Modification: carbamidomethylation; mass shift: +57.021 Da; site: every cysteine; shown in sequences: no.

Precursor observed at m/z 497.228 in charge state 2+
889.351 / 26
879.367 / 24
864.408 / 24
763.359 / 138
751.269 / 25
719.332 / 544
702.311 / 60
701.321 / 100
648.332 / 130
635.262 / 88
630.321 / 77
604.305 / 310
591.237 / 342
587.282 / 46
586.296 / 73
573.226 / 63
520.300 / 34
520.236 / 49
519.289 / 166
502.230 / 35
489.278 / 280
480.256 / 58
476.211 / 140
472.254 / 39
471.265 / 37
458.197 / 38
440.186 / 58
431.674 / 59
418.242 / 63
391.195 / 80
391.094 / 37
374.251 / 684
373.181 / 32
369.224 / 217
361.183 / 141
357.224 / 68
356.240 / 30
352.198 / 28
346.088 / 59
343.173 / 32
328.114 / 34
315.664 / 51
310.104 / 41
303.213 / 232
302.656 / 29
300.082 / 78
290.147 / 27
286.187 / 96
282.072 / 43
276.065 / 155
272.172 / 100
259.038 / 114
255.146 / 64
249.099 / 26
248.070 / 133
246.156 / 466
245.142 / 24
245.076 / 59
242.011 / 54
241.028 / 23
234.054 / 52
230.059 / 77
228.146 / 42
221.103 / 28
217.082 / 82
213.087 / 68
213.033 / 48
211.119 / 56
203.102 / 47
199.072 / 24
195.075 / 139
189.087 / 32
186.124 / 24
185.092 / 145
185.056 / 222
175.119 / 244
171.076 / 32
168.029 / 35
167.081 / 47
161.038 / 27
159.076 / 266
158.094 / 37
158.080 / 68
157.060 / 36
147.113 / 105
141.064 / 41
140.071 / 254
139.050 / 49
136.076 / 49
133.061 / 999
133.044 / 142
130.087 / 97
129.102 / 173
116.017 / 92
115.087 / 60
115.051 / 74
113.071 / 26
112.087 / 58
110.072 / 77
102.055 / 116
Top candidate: ETDETDRK
How sure: probable, 90%
Theoretical neutral mass: 992.4411 Da; Residues the ladder does not order: none
Assigned peaks: {"147.113": "y1", "303.213": "y2", "418.242": "y3", "519.289": "y4", "648.332": "y5", "763.359": "y6", "864.408": "y7", "129.102": "y1-H2O", "130.087": "y1-NH3", "286.187": "y2-NH3", "630.321": "y5-H2O", "315.664": "y5-H2O^2+", "373.181": "y6-H2O^2+", "213.087": "b2-H2O", "328.114": "b3-H2O", "102.055": "a1", "203.102": "a2", "112.087": "immonium R-NH3"}

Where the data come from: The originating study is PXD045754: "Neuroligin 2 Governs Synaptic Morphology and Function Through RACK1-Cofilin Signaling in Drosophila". The sample was sourced from Drosophila melanogaster. Sample conditions: extract: affinity pull-down. The protein sample was treated with trypsin for digestion. MS2 spectra: HCD, acquired on Q Exactive.